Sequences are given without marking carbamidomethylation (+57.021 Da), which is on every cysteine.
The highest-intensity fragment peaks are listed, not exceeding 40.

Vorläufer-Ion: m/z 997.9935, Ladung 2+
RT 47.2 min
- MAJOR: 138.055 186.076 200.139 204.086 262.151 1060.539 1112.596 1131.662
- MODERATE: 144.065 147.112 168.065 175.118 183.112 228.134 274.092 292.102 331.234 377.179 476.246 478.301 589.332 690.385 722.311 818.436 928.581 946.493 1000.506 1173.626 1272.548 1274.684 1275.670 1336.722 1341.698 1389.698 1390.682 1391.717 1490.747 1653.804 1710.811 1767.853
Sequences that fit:
1. NIGGYTDTLNQQTLVDSR, probability 99%
Mods: none | Formula: C83H135N25O32 | Monoisotopic mass: 1993.9705 Da | Precursor error: +1.0 ppm | Share of listed intensity explained: 42% | Backbone bonds with an ion: 14 of 17 | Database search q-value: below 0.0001 | Precursor neutral mass: 1993.972 Da
Annotation:
m/z 175.118: y1
m/z 200.139: a2
m/z 228.134: b2
m/z 262.151: y2
m/z 377.179: y3
m/z 476.246: y4
m/z 589.332: y5
m/z 690.385: y6
m/z 818.436: y7
m/z 946.493: y8
m/z 1060.539: y9
m/z 1173.626: y10
m/z 1389.698: y12
m/z 1490.747: y13
m/z 1653.804: y14
m/z 1767.853: y16

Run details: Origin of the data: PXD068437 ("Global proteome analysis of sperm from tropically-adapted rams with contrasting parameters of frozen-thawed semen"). The sample was taken from Ovis aries. Enzyme: trypsin. Acquisition was done on Q Exactive Plus.